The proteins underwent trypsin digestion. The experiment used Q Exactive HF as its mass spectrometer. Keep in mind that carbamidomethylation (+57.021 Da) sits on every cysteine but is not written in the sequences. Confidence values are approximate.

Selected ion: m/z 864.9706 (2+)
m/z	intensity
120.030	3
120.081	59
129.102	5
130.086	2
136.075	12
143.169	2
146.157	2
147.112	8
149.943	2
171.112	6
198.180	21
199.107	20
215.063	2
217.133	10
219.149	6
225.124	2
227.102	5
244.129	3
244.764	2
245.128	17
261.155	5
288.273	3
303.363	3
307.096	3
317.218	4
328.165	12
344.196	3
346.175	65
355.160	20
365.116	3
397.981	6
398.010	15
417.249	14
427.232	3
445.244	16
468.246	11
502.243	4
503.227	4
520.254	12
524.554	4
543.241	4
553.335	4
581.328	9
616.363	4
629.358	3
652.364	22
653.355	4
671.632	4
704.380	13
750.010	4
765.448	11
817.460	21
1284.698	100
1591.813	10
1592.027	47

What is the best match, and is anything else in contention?
TPFVPEQILAIQMNK (99%)

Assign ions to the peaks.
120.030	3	?
120.081	59	imm. F
129.102	5	y1-H2O
130.086	2	y1-NH3
136.075	12	?
143.169	2	?
146.157	2	?
147.112	8	y1
149.943	2	?
171.112	6	a2
198.180	21	?
199.107	20	b2
215.063	2	?
217.133	10	int PF-CO
219.149	6	?
225.124	2	?
227.102	5	int PE
244.129	3	y2-NH3
244.764	2	?
245.128	17	int PF
261.155	5	y2
288.273	3	?
303.363	3	?
307.096	3	?
317.218	4	?
328.165	12	b3-H2O
344.196	3	int PFV
346.175	65	b3
355.160	20	int PEQ
365.116	3	?
397.981	6	?
398.010	15	?
417.249	14	a4
427.232	3	b4-H2O
445.244	16	b4
468.246	11	int PEQI
502.243	4	y4-H2O
503.227	4	y4-NH3
520.254	12	y4
524.554	4	?
543.241	4	?
553.335	4	?
581.328	9	int PEQIL
616.363	4	?
629.358	3	?
652.364	22	int PEQILA
653.355	4	?
671.632	4	?
704.380	13	y6
750.010	4	?
765.448	11	?
817.460	21	y7
1284.698	100	y11
1591.813	10	?
1592.027	47	?